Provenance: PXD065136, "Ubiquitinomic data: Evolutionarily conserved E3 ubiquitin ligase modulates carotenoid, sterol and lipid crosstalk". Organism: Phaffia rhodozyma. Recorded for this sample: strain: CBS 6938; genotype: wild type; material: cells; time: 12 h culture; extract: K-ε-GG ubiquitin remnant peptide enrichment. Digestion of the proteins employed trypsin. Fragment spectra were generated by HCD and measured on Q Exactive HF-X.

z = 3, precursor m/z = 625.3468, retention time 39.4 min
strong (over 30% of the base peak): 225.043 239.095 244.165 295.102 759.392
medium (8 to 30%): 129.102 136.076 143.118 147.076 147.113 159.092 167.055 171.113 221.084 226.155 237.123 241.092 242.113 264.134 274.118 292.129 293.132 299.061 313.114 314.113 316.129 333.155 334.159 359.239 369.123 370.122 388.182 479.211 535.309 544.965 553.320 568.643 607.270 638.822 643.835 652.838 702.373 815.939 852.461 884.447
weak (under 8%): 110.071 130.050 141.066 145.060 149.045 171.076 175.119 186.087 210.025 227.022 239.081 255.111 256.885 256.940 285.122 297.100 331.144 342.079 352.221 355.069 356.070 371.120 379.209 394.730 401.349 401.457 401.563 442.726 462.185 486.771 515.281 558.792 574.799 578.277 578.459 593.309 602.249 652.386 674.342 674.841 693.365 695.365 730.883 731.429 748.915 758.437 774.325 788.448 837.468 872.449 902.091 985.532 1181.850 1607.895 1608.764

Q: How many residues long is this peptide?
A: Its length is 19 residues.

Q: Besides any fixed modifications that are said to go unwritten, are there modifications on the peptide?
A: No, there is none to report.

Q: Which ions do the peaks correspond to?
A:
- 147.113: y1 +K
- 244.165: y2 +P
- 758.437: y7
- 544.965: y16³⁺
- 852.461: y17²⁺ +A
- 568.643: y17³⁺
- 171.113: b2 +GL
- 379.209: b4 +AH
- 535.309: b5 +R
- 731.429: b7 +PV
- 788.448: b8 +G
- 394.730: b8²⁺
- 486.771: b10²⁺ +PS
- 515.281: b11²⁺ +G
- 652.838: b14²⁺ +SST
- 702.373: b15²⁺ +V
- 759.392: b16²⁺ +N
- 815.939: b17²⁺ +I
- 129.102: y1-H2O
- 226.155: y2-H2O
- 593.309: b13-H2O²⁺
- 643.835: b14-H2O²⁺
- 693.365: b15-H2O²⁺
- 143.118: a2
- 242.113: int. GPS
- 110.071: immonium H

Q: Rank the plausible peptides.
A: GLAHRPVGPSGSSTVNIPK
Chance of being right: 0.99